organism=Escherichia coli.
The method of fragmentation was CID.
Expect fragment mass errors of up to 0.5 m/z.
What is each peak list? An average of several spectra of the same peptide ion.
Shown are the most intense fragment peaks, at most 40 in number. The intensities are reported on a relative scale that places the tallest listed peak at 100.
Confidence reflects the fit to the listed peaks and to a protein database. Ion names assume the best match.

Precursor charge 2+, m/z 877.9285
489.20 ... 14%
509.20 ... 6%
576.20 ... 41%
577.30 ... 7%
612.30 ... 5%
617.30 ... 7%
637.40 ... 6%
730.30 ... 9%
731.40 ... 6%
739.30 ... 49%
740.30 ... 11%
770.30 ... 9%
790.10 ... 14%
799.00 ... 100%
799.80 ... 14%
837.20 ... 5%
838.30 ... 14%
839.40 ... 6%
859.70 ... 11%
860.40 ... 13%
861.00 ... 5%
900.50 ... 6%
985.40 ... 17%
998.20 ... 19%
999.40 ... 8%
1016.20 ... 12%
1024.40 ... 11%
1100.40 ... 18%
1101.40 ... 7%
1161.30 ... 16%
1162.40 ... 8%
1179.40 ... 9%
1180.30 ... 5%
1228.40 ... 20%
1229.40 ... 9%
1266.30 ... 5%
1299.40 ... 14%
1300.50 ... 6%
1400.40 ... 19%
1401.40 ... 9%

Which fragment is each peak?
| m/z | ion |
|---|---|
| 489.20 | y3 |
| 509.20 | b6-H2O |
| 576.20 | y4 |
| 577.30 | y4 iso1 |
| 637.40 | b7-H2O |
| 739.30 | y5 |
| 740.30 | y5 iso1 |
| 770.30 | b8 |
| 799.00 | y13²⁺ |
| 838.30 | y6 |
| 839.40 | y6 iso1 |
| 900.50 | b9-NH3 |
| 985.40 | y7 |
| 998.20 | b10-H2O |
| 1016.20 | b10 |
| 1100.40 | y8 |
| 1101.40 | y8 iso1 |
| 1161.30 | b11-H2O |
| 1179.40 | b11 |
| 1180.30 | b11 iso1 |
| 1228.40 | y9 |
| 1229.40 | y9 iso1 |
| 1266.30 | b12 |
| 1299.40 | y10 |
| 1300.50 | y10 iso1 |
| 1400.40 | y11 |
| 1401.40 | y11 iso1 |

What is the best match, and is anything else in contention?
GTPVTAQDFVYSWQR
P(correct): 0.99

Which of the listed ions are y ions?
y3, y4, y5, y6, y7, y8, y9, y10, y11 and y13.

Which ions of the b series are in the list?
b8, b10, b11 and b12.